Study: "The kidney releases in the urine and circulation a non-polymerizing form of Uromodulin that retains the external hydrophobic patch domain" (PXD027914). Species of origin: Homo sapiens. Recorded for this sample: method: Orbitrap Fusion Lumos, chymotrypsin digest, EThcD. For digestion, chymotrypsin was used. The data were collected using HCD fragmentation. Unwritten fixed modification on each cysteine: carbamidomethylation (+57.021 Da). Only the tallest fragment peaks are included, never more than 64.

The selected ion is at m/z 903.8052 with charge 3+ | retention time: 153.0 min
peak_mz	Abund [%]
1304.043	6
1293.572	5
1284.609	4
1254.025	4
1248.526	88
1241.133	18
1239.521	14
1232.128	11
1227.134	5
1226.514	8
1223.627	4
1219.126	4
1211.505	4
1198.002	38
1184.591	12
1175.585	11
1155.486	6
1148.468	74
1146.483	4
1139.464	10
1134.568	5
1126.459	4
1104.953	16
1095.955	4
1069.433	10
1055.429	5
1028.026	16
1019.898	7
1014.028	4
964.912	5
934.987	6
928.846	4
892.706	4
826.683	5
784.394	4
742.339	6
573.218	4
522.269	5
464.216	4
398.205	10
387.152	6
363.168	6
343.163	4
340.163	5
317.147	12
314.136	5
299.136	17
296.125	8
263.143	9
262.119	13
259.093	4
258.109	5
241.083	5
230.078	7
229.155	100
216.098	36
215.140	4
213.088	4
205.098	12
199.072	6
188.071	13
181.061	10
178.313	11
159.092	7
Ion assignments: 229.155 = y2, 340.163 = b3, 742.339 = b7, 1284.609 = b12, 934.987 = b17++, 1028.026 = b18++, 1184.591 = b21++, 1241.133 = b22++, 205.098 = b4-H2O++, 522.269 = b5-H2O, 1175.585 = b21-H2O++, 1232.128 = b22-H2O++, 296.125 = internal PDT-H2O, 314.136 = internal PDT, 159.092 = imm. W
Shortlist:
1) TTHSISDGKDLEKLLTEWPDTIPL | fairly confident
Modified residues: none | Molecular formula: C121H193N29O41 | Precursor error: +1.1 ppm | Share of listed intensity explained: 29% | From protein: Prostaglandin reductase 1 (PTGR1, Q14914) | Location: 92-115 | Neutral mass: 2708.394 Da | Order not shown by the fragments: T1-H3, S4-D7, G8-E12, K13-E17, P19-T21, P23-L24